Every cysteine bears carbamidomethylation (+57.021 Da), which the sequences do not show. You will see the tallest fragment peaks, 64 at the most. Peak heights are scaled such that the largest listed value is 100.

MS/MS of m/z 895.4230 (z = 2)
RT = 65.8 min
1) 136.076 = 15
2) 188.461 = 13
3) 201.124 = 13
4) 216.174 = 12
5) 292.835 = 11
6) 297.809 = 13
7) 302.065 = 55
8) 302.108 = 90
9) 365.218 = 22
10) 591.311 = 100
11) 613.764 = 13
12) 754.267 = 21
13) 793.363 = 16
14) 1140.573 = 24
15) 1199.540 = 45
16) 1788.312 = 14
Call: LSGDYNPLHSDPEFAK (90%)
Mods: none | Calculated monoisotopic mass: 1788.8319 Da | Residues whose order the peaks leave open: L1-S2, G3-N6, P7-H9, S10-D11, P12-E13, F14-K16
Assignments: 591.311: y5, 1199.540: b11, 1140.573: y10, 365.218: y3, 793.363: y7, 136.076: imm(Y), 201.124: b2

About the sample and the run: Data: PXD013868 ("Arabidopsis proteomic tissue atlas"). The sample originates from Arabidopsis thaliana. Tissues homogenized, trypsin digested; full proteome fractionated by hydrophilic strong anion exchange (24 fractions), phosphopeptides IMAC-enriched and basic RP fractionated; native SEC (Superose 6, 80 fractions); DDA on Q Exactive HF. Sample details: strain: Columbia-0; genotype: wild type. Digestion protease: trypsin. The instrument in this experiment was Q Exactive HF; ions were fragmented by HCD.